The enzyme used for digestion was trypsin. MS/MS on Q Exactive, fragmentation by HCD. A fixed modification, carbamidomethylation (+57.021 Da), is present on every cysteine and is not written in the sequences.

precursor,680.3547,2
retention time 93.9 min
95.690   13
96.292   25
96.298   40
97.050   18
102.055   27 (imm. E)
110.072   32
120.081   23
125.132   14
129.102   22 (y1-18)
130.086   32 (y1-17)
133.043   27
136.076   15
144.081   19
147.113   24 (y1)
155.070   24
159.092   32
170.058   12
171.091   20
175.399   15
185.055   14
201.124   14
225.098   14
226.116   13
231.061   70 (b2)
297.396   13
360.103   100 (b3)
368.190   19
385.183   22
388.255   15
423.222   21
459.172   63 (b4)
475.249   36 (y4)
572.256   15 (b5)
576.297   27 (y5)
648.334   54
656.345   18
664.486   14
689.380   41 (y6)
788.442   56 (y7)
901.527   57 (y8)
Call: DDEVIVLTGK(fo)DK
Conf.: 0.85
Other possibilities: anything else (prob. 0.15)
Modifications: formylation on K10
Formula: C58H98N14O23
Calculated monoisotopic mass: 1358.6929 Da
Error: +1.4 ppm
Explained intensity: 50%
Cleavages seen: 8 of 11
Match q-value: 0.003
Measured neutral mass: 1358.695 Da
Order taken from the database: G9-D11